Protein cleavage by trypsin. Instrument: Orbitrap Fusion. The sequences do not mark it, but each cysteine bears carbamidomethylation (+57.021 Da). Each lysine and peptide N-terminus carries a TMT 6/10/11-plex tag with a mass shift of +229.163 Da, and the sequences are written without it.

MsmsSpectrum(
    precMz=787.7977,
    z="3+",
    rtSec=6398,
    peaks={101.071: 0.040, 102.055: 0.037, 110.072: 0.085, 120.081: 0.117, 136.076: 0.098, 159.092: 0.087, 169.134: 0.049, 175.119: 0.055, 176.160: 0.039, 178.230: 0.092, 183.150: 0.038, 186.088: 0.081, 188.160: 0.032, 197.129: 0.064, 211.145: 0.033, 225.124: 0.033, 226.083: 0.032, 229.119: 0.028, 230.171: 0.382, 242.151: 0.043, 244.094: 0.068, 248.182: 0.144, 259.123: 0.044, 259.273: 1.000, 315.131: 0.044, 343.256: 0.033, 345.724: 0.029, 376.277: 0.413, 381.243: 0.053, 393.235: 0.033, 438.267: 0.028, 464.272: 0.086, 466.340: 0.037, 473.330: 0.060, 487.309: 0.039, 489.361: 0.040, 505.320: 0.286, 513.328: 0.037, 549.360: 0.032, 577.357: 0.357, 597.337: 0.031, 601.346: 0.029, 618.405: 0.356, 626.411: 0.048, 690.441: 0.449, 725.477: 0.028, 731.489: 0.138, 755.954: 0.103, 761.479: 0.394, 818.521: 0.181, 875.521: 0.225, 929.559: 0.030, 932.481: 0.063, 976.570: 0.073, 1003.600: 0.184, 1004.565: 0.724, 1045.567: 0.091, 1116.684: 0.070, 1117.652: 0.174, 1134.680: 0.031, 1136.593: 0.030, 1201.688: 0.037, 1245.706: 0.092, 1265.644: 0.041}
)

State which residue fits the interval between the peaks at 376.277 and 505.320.
Difference 129.043, in line with glutamate (E) (residue mass 129.043).

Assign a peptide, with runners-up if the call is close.
YALIANELQLGQSIIEK
Reliability: 99%
Other contenders: nothing close

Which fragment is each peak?
y1 376.277
y2 505.320
y3 618.405
y4 731.489
y5 818.521
y7 1003.600
y8 1116.684
b1 393.235
b2 464.272
b3 577.357
b4 690.441
b5 761.479
b6 875.521
b7 1004.565
b8 1117.652
b9 1245.706
y2-18 487.309
y6-17 929.559
y16-17^2 976.570
a3 549.360
internal AN 186.088
internal NE-18 226.083
internal LQ 242.151
internal NE 244.094
internal ANE 315.131
immonium Q 101.071
immonium E 102.055
immonium Y 136.076
tag ion 230.171

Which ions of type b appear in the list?
b1, b2, b3, b4, b5, b6, b7, b8 and b9.

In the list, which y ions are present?
y1, y2, y3, y4, y5, y7 and y8.

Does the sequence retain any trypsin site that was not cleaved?
Zero.

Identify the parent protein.
Aspartokinase 3 (yclM, P94417), residues 76 to 92.